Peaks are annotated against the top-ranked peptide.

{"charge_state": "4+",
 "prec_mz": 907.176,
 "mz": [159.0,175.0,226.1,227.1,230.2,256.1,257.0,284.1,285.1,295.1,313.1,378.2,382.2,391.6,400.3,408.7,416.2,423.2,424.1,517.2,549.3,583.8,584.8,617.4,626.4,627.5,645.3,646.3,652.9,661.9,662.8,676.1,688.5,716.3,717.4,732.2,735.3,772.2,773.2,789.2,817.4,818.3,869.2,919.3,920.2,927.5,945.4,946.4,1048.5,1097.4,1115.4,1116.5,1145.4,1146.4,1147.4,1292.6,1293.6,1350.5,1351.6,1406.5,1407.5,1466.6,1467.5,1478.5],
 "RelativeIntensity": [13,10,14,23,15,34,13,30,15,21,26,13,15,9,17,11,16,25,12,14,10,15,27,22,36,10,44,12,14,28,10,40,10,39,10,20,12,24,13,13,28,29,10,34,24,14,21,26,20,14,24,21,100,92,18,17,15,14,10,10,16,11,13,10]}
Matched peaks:
ion	m/z
y1 +R	175.0
y3 +FT	423.2
y6 +SFD	772.2
y7 +F	919.3
y8 +E	1048.5
y9 +P	1145.4
y10 +F	1292.6
y11 +N	1406.5
b2 +[TMT6plex]-SV	416.2
b3 +T	517.2
b4 +Q	645.3
b5 +A	716.3
b6 +T	817.4
b7 +Q	945.4
b12	1466.6
b7-H2O	927.5
b9-H3PO4	1115.4
b11-NH3	1350.5
immonium W	159.0
b4 13C	646.3
b5 13C	717.4
y6 13C	773.2
y7 13C	920.2
b9-H3PO4 13C	1116.5
y10 13C	1293.6
b11-NH3 13C	1351.6
Best candidate: [TMT6plex]-SVTQATQTS[Phospho]PGVPWPSQSANFPEFSFDFTR, probability 75%; alternatively [TMT6plex]-SVTQATQT[Phospho]SPGVPWPSQSANFPEFSFDFTR, probability 10%; alternatively [TMT6plex]-SVTQATQTSPGVPWPS[Phospho]QSANFPEFSFDFTR, probability 5%
Same sequence; the site is what is uncertain.
Protein match: Bridge-like lipid transfer protein family member 3B (BLTP3B, A0JNW5)
Location: 1394-1423
Species: Homo sapiens
Observed mass: 3624.675 Da

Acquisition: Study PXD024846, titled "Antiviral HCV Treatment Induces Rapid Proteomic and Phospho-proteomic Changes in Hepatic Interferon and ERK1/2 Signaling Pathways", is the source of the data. Taxonomy: Homo sapiens. Experimental condition: material: liver biopsy; clinical group: chronic hepatitis C virus infection; treatment: before and after direct-acting antiviral therapy mixed in TMT plex. For these measurements the instrument was Orbitrap Fusion. Fragments were measured at unit resolution, so match them within 0.5 m/z.